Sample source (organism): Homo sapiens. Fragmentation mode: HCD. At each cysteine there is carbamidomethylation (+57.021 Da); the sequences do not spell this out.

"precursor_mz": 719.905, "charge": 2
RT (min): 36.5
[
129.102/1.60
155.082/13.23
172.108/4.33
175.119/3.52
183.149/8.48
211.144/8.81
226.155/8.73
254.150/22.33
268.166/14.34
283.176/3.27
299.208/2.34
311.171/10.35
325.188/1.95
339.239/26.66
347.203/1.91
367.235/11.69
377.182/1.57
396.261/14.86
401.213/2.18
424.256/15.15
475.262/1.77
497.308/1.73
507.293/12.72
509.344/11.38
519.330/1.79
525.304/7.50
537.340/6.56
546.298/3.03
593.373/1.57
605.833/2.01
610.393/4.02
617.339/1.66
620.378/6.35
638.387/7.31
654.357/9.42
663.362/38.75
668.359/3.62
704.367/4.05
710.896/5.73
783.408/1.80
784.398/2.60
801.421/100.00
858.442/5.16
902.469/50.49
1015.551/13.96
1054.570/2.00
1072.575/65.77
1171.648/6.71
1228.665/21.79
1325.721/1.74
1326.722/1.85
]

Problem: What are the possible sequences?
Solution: LPGVGLTPSAAQTAR 0.99

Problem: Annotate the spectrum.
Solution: internal-PG at 155.08; y(1)+ at 175.12; a(2)+ at 183.15; b(2)+ at 211.14; internal-PGV at 254.15; b(3)+ at 268.17; internal-PGVG at 311.17; a(4)+ at 339.24; y(3)+ at 347.20; b(4)+ at 367.24; a(5)+ at 396.26; y(8)++ at 401.21; b(5)+ at 424.26; y(4)+ at 475.26; a(6)+ at 509.34; b(6)-H2O+ at 519.33; internal-PGVGLT at 525.30; b(6)+ at 537.34; y(5)+ at 546.30; y(13)-H2O++ at 605.83; a(7)+ at 610.39; y(6)+ at 617.34; b(7)-H2O+ at 620.38; b(7)+ at 638.39; y(14)-H2O++ at 654.36; y(14)++ at 663.36; y(7)+ at 704.37; precursor-H2O++ at 710.90; y(8)-H2O+ at 783.41; y(8)-NH3+ at 784.40; y(8)+ at 801.42; y(9)+ at 902.47; y(10)+ at 1015.55; y(11)-H2O+ at 1054.57; y(11)+ at 1072.58; y(12)+ at 1171.65; y(13)+ at 1228.67; y(14)+ at 1325.72; y(14)+ iso1 at 1326.72